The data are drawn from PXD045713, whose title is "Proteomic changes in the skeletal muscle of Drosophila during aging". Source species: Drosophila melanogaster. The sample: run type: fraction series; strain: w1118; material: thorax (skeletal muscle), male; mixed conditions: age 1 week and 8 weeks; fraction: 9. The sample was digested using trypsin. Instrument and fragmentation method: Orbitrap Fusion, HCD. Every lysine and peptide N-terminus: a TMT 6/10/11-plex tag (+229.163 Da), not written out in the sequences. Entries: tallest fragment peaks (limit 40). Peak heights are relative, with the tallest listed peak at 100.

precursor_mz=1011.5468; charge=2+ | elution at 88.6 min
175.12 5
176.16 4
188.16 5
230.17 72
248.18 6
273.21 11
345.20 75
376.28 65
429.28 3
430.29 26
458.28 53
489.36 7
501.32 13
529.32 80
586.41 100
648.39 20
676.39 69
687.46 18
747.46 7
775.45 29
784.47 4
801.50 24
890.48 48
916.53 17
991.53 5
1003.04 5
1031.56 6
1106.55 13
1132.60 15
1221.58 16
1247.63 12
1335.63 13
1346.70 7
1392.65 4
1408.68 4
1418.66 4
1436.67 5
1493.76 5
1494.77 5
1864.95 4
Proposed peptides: {"DLAFVDTDDNTPLK": "near certain, 99%"}
PTMs: only the fixed ones; Molecular formula: C84[13C]8H146N18[15N]2O30; Monoisotopic mass: 2021.0723 Da; Error: +3.3 ppm; Share of listed intensity explained: 95%; Backbone bonds with an ion: 13 of 13; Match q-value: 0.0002; Source protein: Unextended protein (uex, A0A0B7P9G0); Protein positions: 429-442; Taxon: Drosophila melanogaster; Measured neutral mass: 2021.079 Da; Order not fixed by the main ion series: none
Explained peaks: y1 +K (376.28); y2 +L (489.36); y3 +P (586.41); y4 +T (687.46); y5 +N (801.50); y6 +D (916.53); y7 +D (1031.56); y8 +T (1132.60); y9 +D (1247.63); y10 +V (1346.70); y11 +F (1493.76); b1 +D (345.20); b2 +L (458.28); b3 +A (529.32); b4 +F (676.39); b5 +V (775.45); b6 +D (890.48); b7 +T (991.53); b8 +D (1106.55); b9 +D (1221.58); b10 +N (1335.63); b11 +T (1436.67); y5-NH3 (784.47); b11-H2O (1418.66); a2 (430.29); a3 (501.32); a4 (648.39); a5 (747.46); a11 (1408.68); parent-NH3^2+ (1003.04); tag ion (230.17); y11 iso1 (1494.77)